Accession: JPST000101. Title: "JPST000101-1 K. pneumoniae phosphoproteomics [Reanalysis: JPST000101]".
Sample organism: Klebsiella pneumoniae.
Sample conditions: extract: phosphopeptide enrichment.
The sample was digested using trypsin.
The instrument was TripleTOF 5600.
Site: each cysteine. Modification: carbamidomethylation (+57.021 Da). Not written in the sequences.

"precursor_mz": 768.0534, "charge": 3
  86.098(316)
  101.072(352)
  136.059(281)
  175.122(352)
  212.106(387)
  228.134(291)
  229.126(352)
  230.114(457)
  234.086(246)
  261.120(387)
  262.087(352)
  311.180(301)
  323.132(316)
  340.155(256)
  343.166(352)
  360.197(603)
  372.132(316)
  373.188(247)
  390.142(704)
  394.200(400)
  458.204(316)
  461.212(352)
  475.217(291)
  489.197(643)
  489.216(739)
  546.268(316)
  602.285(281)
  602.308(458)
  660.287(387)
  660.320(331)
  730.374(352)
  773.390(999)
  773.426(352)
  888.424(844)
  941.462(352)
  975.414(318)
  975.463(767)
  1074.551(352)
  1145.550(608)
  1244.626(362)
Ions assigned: 175.122 (y1), 360.197 (y3), 475.217 (y4), 546.268 (y5), 660.320 (y6), 773.390 (y7), 888.424 (y8), 975.463 (y9), 1145.550 (y11), 1244.626 (y12), 262.087 (b2), 390.142 (b3), 489.216 (b4), 602.308 (b5), 229.126 (y2-17), 343.166 (y3-17), 458.204 (y4-17), 372.132 (b3-18), 941.462 (b9-18), 212.106 (int TQ-18), 228.134 (int QV), 230.114 (int TQ), 86.098 (Imm-L/I), 101.072 (Imm-Q)
Peptide matches:
  CTQVLQGATVVAVSDINADNAR (0.99)
Modifications: only the fixed ones
Elemental formula: C94H160N30O35S
Error: +0.0 ppm
Bonds covered: 14 of 21
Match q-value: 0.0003
From protein: Inositol 2-dehydrogenase (iolG, A6THJ2)
Species: Klebsiella pneumoniae
Neutral mass: 2301.138 Da
Order taken from the database: C1-T2, Q6-V10, A12-V13, N20-A21